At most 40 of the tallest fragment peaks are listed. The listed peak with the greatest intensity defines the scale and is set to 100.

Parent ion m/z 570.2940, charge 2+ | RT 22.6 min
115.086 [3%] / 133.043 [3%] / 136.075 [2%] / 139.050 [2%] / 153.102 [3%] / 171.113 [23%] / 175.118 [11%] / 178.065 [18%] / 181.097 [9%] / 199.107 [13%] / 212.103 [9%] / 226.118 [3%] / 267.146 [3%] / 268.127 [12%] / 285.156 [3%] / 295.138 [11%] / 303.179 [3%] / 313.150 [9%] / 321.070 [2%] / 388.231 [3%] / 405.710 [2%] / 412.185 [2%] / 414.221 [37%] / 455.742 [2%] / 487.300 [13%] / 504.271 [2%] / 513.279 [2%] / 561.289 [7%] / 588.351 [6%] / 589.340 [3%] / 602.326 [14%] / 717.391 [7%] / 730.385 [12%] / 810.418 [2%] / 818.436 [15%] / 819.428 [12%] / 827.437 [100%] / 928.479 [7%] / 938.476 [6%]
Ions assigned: 175.118: y1 +R, 303.179: y2 +Q, 487.300: y4 +AI, 602.326: y5 +D, 730.385: y6 +Q, 827.437: y7 +P, 414.221: y7 2+, 928.479: y8 +T, 513.279: y9 2+ +P, 212.103: b3 +GGP, 313.150: b4 +T, 810.418: y7-NH3, 405.710: y7-NH3 2+, 455.742: y8-H2O 2+, 504.271: y9-H2O 2+, 295.138: b4-H2O, 285.156: a4, 561.289: parent-H2O 2+, 171.113: int PT-CO, 181.097: int PT-H2O, 199.107: int PT, 226.118: int PQ, 412.185: int PQDA
Suggested sequence: GGPTPQDAIQR
Est. probability: 99%
Modified residues: none
Calculated monoisotopic mass: 1138.5731 Da
Explained intensity: 75%
Backbone bonds with an ion: 8 of 10
Taxon: Canis lupus
Neutral mass: 1138.573 Da
Order taken from the database: A8-I9
Apparently also in the isolation window: C[+57.0215]C[+57.0215]TESLVNR, charge 2, m/z 569.75; its peaks: 321.070: b2, 388.231: y3, 588.351: y5, 717.391: y6, 818.436: y7

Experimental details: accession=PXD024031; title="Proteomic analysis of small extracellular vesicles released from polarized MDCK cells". The sample was obtained from Canis lupus familiaris. The sample: strain: MDCK; material: small extracellular vesicles (100,000 g pellet) from conditioned medium; medium: culture medium without fetal bovine serum. The proteins were cleaved with trypsin. Instrument used: Q Exactive.